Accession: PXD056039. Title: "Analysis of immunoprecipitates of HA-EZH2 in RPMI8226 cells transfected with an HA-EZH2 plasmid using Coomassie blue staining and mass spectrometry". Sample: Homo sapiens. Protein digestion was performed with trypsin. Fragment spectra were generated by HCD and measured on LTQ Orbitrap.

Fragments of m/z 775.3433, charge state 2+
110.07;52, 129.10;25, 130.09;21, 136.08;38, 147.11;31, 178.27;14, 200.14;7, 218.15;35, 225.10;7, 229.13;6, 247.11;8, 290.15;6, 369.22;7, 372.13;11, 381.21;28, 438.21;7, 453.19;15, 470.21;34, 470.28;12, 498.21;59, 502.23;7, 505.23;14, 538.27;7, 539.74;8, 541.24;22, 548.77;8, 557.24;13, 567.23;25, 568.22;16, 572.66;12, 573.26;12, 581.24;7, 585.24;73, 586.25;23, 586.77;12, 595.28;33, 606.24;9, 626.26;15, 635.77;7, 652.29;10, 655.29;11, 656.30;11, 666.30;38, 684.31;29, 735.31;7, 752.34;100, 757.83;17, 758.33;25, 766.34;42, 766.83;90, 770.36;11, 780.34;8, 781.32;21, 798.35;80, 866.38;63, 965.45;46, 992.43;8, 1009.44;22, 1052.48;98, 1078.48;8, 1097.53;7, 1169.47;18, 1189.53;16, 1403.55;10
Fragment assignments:
* 110.07 = imm(H)
* 129.10 = y1-H2O
* 130.09 = y1-NH3
* 136.08 = imm(Y)
* 147.11 = y1
* 200.14 = y2-H2O
* 218.15 = y2
* 225.10 = internal-HS
* 247.11 = b2
* 372.13 = internal-PNC[+57.0215]
* 381.21 = y3
* 438.21 = internal-NHSV
* 470.21 = a4
* 498.21 = b4
* 505.23 = b9++
* 541.24 = y4
* 557.24 = a5
* 567.23 = b5-H2O
* 568.22 = b5-NH3
* 585.24 = b5
* 595.28 = y10++
* 606.24 = internal-PNC[+57.0215]YA
* 652.29 = y11++
* 655.29 = y5
* 666.30 = b6-H2O
* 684.31 = b6
* 735.31 = y6-NH3
* 752.34 = y6
* 766.34 = precursor-H2O++
* 766.83 = precursor-NH3++
* 770.36 = a7
* 780.34 = b7-H2O
* 781.32 = b7-NH3
* 798.35 = b7
* 866.38 = y7
* 965.45 = y8
* 1009.44 = b9
* 1052.48 = y9
* 1169.47 = b10
* 1189.53 = y10
Assignment: [+27.9949]-FANHSVNPNC[+57.0215]YAK [85%]; else none of these [15%]
Molecular formula: C67H96N20O21S
Precursor mass error: -3.8 ppm
Intensity explained: 83%
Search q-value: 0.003
Precursor neutral mass: 1548.672 Da
Stretches of unproven order: F1-A2